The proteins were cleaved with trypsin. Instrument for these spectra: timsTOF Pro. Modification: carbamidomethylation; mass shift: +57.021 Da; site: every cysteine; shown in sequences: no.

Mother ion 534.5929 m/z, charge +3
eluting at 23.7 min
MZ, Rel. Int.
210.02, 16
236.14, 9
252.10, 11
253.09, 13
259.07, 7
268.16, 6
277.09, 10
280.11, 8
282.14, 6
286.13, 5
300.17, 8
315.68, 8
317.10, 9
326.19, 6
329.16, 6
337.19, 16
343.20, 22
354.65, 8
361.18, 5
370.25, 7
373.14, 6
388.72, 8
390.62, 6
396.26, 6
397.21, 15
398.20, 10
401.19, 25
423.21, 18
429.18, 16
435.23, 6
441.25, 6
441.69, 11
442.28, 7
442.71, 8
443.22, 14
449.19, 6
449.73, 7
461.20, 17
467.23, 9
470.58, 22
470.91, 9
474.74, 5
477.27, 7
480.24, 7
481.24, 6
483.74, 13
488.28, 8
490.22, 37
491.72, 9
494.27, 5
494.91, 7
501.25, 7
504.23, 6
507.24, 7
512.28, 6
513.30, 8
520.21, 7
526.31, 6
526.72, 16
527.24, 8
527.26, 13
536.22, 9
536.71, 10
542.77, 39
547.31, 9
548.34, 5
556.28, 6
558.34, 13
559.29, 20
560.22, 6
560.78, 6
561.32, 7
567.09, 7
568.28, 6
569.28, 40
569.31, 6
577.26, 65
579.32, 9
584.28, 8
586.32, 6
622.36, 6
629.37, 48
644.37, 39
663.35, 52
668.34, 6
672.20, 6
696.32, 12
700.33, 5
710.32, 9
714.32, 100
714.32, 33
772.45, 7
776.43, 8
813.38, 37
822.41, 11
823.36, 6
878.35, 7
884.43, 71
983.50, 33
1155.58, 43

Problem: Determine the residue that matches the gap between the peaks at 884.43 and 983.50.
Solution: Here the gap is 99.07, a match for valine (V) with its residue mass of 99.07.

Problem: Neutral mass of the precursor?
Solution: 1600.757 Da = 3 × (m/z − 1.00728).

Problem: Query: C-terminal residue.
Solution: Residue: arginine (R).

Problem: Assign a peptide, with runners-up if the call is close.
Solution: EM(ox)GIATVAVHSEADR - high, 99%

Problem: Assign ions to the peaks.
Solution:
714.32  y6
884.43  y8
577.26  y5
663.35  y13^2
1155.58  y11
569.28  y11-18^2
542.77  y10^2
813.38  y7
490.22  y4
983.50  y9
714.32  b14^2
343.20  internal GIAT
429.18  b4-18
483.74  y9-17^2
696.32  y6-18
277.09  b2
442.71  y8^2
259.07  b2-18
361.18  y3
700.33  b7-18

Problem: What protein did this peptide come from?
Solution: Biotin carboxylase (CCNA_01961, A0A0H3CAS3), residues 23 to 37.